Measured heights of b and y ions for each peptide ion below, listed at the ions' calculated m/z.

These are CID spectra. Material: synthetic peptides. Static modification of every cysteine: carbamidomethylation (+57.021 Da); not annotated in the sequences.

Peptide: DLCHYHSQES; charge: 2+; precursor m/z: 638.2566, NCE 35
235.092 [2] <y2>
345.139 [6] <b5++>
363.151 [2] <y3>
389.149 [3] <b3>
413.669 [1] <b6++>
450.183 [4] <y4>
457.185 [3] <b7++>
521.214 [21] <b8++>
524.201 [11] <y8++>
526.208 [5] <b4>
580.743 [10] <y9++>
585.735 [100] <b9++>
587.242 [7] <y5>
689.271 [6] <b5>
750.305 [7] <y6>
826.330 [21] <b6>
887.364 [9] <y7>
913.362 [7] <b7>
1041.421 [6] <b8>
1047.395 [3] <y8>

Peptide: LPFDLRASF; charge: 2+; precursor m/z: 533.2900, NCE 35
166.086 [1] <y1>
211.144 [4] <b2>
358.213 [1] <b3>
428.222 [6] <y7++>
450.751 [5] <b8++>
473.239 [4] <b4>
476.748 [100] <y8++>
480.257 [3] <y4>
593.341 [10] <y5>
708.367 [12] <y6>
855.436 [20] <y7>
900.494 [1] <b8>
952.489 [6] <y8>

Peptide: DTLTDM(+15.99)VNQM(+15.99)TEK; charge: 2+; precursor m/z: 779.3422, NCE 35
276.155 [7] <y2>
330.166 [5] <b3>
377.203 [25] <y3>
431.214 [18] <b4>
506.726 [7] <y8++>
524.238 [34] <y4>
546.241 [8] <b5>
564.239 [4] <y9++>
614.763 [60] <y10++>
652.297 [27] <y5>
671.305 [100] <y11++>
693.276 [18] <b6>
721.829 [21] <y12++>
766.340 [89] <y6>
792.344 [25] <b7>
865.408 [32] <y7>
906.387 [15] <b8>
1012.444 [32] <y8>
1034.446 [21] <b9>
1127.471 [65] <y9>
1181.481 [16] <b10>
1228.518 [41] <y10>
1282.529 [10] <b11>
1341.603 [2] <y11>
1411.572 [18] <b12>

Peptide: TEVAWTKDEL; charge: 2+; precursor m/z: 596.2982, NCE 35
231.098 [25] <b2>
261.145 [2] <y2>
330.166 [19] <b3>
376.171 [3] <y3>
401.203 [16] <b4>
466.230 [5] <b8++>
481.253 [6] <y8++>
504.266 [11] <y4>
530.751 [71] <b9++>
545.774 [3] <y9++>
587.282 [100] <b5>
605.314 [26] <y5>
688.330 [7] <b6>
791.393 [33] <y6>
816.425 [5] <b7>
862.430 [34] <y7>
931.452 [13] <b8>
961.499 [28] <y8>
1060.495 [17] <b9>

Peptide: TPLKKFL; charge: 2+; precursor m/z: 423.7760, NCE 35
132.102 [6] <y1>
199.108 [13] <b2>
268.184 [2] <y4++>
279.170 [16] <y2>
312.192 [9] <b3>
324.726 [31] <y5++>
358.229 [40] <b6++>
373.252 [100] <y6++>
407.265 [15] <y3>
440.287 [7] <b4>
535.360 [24] <y4>
568.382 [14] <b5>
648.444 [36] <y5>
715.450 [11] <b6>
745.497 [6] <y6>

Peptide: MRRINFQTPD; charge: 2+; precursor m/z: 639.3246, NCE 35
231.098 [52] <y2>
288.149 [13] <b2>
332.145 [20] <y3>
336.192 [7] <b5++>
409.726 [15] <b6++>
444.250 [17] <b3>
460.204 [28] <y4>
473.756 [70] <b7++>
524.279 [67] <b8++>
557.334 [13] <b4>
572.806 [43] <b9++>
573.804 [11] <y9++>
607.272 [11] <y5>
671.377 [13] <b5>
721.315 [100] <y6>
818.445 [9] <b6>
946.504 [9] <b7>
990.500 [17] <y8>

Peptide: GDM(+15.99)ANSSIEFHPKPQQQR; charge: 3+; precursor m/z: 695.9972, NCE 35
320.091 [11] <b3>
328.677 [1] <y5++>
391.128 [9] <b4>
392.725 [2] <y6++>
431.236 [2] <y3>
441.251 [18] <y7++>
505.171 [5] <b5>
509.781 [9] <y8++>
559.295 [2] <y4>
583.315 [20] <y9++>
592.203 [4] <b6>
603.248 [3] <b11++>
647.836 [29] <y10++>
656.347 [15] <y5>
679.235 [13] <b7>
704.378 [16] <y11++>
715.822 [2] <b13++>
747.894 [62] <y12++>
784.442 [4] <y6>
791.410 [84] <y13++>
792.319 [6] <b8>
828.378 [3] <b15++>
848.432 [100] <y14++>
881.495 [7] <y7>
883.950 [83] <y15++>
921.362 [6] <b9>
956.436 [2] <b17++>
957.468 [7] <y16++>
1014.981 [2] <y17++>
1018.554 [1] <y8>
1068.430 [2] <b10>
1205.489 [6] <b11>